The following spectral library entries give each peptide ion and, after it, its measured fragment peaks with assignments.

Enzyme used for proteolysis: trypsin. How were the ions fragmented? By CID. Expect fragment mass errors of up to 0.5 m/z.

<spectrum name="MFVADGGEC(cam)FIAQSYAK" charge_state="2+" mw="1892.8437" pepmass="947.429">
<mzs>468.13 564.07 663.38 667.23 668.17 717.46 757.08 780.23 783.36 800.22 807.14 808.11 808.75 809.38 835.54 845.47 852.09 869.30 870.91 894.44 895.56 901.48 903.10 904.05 907.22 911.57 912.53 913.45 914.50 918.54 921.51 922.60 923.64 924.85 927.41 928.53 929.24 930.09 930.71 931.33 932.27 935.61 938.61 939.60 964.07 965.25 1013.08 1020.37 1086.70 1087.36 1088.32 1094.38 1141.62 1158.79 1216.40 1228.33 1251.41 1315.29 1330.39 1331.47 1427.41 1445.40 1514.54 1516.42</mzs>
<intensities>332 178 423 761 332 194 187 162 135 154 165 192 295 165 248 140 160 582 281 166 167 165 168 156 136 241 211 163 149 250 351 146 264 254 191 220 385 999 433 298 188 133 295 164 187 142 187 138 136 229 223 184 173 308 201 205 430 147 245 221 199 174 148 181</intensities>
<ion>"y4" "b5" "" "y6" "y6 iso1" "" "" "y7" "" "" "b8" "" "" "" "" "" "" "" "" "" "" "" "" "" "" "" "" "" "" "" "" "" "" "" "y8" "" "" "" "" "" "" "" "precursor-18^2+" "" "" "" "" "" "" "y9" "" "" "" "" "y10" "" "" "" "y12" "y12 iso1" "" "y13" "" "y14"</ion>
</spectrum>
Confidence: 99%